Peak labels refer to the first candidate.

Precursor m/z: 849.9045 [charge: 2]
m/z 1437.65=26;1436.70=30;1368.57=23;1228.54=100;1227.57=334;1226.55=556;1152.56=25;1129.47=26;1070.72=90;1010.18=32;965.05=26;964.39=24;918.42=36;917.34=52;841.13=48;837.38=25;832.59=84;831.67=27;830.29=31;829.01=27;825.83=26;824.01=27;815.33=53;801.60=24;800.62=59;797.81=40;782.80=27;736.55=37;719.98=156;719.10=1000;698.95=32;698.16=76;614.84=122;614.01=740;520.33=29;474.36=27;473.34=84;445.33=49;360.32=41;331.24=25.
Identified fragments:
331.24 → y3+
360.32 → b3+
473.34 → b4+
474.36 → b4+ M+1
614.01 → y11++
719.10 → y13++
800.62 → y14++
841.13 → precursor-H2O++
917.34 → y8+
918.42 → y8+ M+1
1129.47 → y10+
1226.55 → y11+
1227.57 → y11+ M+1
1368.57 → b12+
1436.70 → y13+
1437.65 → y13+ M+1
Assignment: VYPLPPDPNDEMPSK - 0.99
Molecular formula: C76H115N17O25S | Theoretical neutral mass: 1697.7971 Da | Error: -1.5 ppm | Bonds covered: 7 of 14 | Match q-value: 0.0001 | Observed mass: 1697.794 Da

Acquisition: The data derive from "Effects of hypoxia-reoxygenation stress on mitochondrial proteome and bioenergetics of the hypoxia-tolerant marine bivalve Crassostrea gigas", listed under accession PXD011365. Sample: Magallana gigas. Experimental condition: material: gill mitochondria; extract: phosphoprotein-enriched mitochondrial proteins. Protease for the digest: trypsin. Fragmentation used: CID. Fragment m/z values are accurate only to about 0.5.